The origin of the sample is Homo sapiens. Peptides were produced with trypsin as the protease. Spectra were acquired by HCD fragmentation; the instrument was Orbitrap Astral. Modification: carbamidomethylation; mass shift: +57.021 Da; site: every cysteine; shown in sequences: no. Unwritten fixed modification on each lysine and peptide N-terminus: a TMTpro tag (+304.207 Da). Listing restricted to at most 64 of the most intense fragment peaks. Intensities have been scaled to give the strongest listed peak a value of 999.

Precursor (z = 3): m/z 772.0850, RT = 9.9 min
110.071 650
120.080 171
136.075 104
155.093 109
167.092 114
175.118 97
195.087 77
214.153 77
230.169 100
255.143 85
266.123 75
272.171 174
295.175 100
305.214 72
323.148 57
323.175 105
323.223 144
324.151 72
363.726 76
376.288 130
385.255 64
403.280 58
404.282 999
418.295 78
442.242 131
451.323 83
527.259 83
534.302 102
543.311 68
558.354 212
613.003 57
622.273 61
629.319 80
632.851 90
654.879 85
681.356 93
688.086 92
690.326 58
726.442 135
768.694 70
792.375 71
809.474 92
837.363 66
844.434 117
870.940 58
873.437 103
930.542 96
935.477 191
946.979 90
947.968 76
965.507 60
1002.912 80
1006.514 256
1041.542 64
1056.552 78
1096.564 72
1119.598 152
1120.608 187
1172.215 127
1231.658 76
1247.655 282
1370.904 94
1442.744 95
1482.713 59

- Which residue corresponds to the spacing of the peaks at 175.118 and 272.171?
  It works out to 97.053, which fits proline (P) (residue mass 97.053).

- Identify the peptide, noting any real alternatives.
  - VPGPAFGHQIAYCNLLPR	confident

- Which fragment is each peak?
  110.071 = immonium H, 120.080 = immonium F, 136.075 = immonium Y, 167.092 = int GH-CO, 175.118 = y(1), 195.087 = int GH, 255.143 = y(2)-NH3, 266.123 = int HQ, 272.171 = y(2), 305.214 = intact tag, 323.148 = int GHQ, 376.288 = a(1), 385.255 = y(3), 404.282 = b(1), 527.259 = int PGPAFG, 534.302 = b(8)++, 558.354 = b(3), 654.879 = b(10)++, 726.442 = b(5), 930.542 = b(7), 935.477 = y(7), 965.507 = b(15)++, 1006.514 = y(8), 1119.598 = y(9), 1120.608 = y(9) iso1, 1247.655 = y(10)

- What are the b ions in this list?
  b1, b3, b5, b7, b8, b10 and b15.

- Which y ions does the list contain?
  y1, y2, y3, y7, y8, y9 and y10.

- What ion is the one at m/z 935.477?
  The peak at m/z 935.477 is y(7): the last 7 residues (YCNLLPR), charge 1+.

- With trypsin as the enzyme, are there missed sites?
  Zero.